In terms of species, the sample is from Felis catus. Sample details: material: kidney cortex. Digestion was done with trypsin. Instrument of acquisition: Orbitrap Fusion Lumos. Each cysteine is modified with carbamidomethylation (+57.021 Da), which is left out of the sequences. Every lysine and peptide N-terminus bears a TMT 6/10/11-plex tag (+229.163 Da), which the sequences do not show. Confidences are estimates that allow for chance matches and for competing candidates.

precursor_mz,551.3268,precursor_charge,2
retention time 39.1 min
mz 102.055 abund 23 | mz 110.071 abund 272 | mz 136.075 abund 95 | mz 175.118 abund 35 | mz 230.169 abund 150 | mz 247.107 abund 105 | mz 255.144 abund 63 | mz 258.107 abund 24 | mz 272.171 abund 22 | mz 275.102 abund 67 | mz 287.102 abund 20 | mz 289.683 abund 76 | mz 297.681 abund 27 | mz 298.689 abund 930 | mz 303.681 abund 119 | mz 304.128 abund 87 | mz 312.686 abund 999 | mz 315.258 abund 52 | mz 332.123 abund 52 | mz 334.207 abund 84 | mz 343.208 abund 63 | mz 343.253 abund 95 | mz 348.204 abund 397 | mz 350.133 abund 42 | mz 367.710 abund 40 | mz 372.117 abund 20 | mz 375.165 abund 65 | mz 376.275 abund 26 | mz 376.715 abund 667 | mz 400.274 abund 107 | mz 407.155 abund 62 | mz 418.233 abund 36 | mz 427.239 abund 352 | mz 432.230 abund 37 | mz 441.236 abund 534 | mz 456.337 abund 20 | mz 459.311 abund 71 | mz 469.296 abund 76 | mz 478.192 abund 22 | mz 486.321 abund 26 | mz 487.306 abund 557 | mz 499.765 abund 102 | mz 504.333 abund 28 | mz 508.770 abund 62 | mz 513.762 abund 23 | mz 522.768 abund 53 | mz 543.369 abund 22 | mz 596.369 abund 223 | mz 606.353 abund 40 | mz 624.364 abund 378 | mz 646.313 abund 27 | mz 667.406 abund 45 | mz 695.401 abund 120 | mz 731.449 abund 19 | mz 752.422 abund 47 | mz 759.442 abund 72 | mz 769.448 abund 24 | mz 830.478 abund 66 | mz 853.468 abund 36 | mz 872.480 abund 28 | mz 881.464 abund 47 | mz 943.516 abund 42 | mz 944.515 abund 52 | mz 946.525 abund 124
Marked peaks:
ion	m/z
E immonium	102.055
y1	175.118
intact tag	230.169
y2-NH3	255.144
y2	272.171
a1	315.258
y3	343.208
b1	343.253
b2	456.337
b3	543.369
y6	646.313
a5	731.449
b5	759.442
b6	830.478
Top hit: LLSSEAPR, probability 90%
Elemental formula: C45[13C]4H85N12[15N]O15
Theoretical neutral mass: 1100.6393 Da
Error: -0.2 ppm
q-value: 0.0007
Protein match: Acyl-CoA synthetase family member 3 (ACSF3, A0ABI7WN92)
Position in protein: 347-354
Residues the ladder does not order: S4-E5